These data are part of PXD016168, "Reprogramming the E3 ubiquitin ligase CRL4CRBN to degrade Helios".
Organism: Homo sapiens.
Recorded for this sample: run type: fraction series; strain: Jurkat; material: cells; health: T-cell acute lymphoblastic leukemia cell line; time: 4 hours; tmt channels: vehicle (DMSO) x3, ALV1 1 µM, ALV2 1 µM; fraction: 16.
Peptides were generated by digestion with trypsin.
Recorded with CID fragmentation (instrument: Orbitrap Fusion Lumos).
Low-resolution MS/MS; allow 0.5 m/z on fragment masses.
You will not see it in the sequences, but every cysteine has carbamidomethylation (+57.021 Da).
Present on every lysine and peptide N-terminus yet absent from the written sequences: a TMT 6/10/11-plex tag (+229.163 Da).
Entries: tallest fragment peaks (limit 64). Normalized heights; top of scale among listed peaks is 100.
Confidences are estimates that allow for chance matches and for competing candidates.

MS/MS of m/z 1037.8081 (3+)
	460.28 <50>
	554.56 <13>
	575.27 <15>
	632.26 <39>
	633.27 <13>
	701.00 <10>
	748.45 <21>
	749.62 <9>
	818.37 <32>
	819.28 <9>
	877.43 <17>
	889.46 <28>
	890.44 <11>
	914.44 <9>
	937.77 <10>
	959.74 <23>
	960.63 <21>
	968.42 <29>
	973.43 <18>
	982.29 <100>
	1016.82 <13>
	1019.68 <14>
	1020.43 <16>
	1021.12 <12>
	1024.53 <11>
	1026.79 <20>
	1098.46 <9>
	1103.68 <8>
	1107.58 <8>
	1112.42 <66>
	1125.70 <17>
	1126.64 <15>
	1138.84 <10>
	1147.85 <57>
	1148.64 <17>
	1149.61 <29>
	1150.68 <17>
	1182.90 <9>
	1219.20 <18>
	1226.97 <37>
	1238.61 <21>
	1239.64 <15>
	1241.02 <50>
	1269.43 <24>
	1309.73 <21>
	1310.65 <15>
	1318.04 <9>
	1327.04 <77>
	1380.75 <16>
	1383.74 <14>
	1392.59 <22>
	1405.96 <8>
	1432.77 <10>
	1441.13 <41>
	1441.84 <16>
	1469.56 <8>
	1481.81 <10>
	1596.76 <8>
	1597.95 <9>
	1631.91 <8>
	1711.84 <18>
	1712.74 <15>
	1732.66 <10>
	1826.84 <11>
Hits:
#1 VSCGDEFTIAATDDNHIFAWGN[Deamidated]GGNGR | 0.80
#2 VSCGDEFTIAATDDNHIFAWGNGGN[Deamidated]GR | 0.15
Too few site-determining ions to place the modification firmly.
Protein match: Serine/threonine-protein kinase Nek9 (NEK9, Q8TD19) | Location: 655-681 | Species: Homo sapiens
Annotation (best match): 460.28 [y5]; 575.27 [y6]; 632.26 [y7]; 818.37 [y8]; 889.46 [y9]; 1149.61 [y11]; 701.00 [y13 2+]; 937.77 [y18 2+]; 1182.90 [y22 2+]; 1392.59 [y26 2+]; 748.45 [b5]; 877.43 [b6]; 1024.53 [b7]; 1125.70 [b8]; 1238.61 [b9]; 1309.73 [b10]; 1380.75 [b11]; 1481.81 [b12]; 1596.76 [b13]; 1711.84 [b14]; 982.29 [b16 2+]; 1112.42 [b18 2+]; 1147.85 [b19 2+]; 1241.02 [b20 2+]; 1269.43 [b21 2+]; 1327.04 [b22 2+]; 1441.13 [b25 2+]; 1469.56 [b26 2+]; 1107.58 [b8-H2O]; 1138.84 [b19-H2O 2+]; 633.27 [y7 iso1]; 749.62 [b5 iso1]; 819.28 [y8 iso1]; 890.44 [y9 iso1]; 1150.68 [y11 iso1]; 1239.64 [b9 iso1]; 1310.65 [b10 iso1]; 1597.95 [b13 iso1]; 1712.74 [b14 iso1]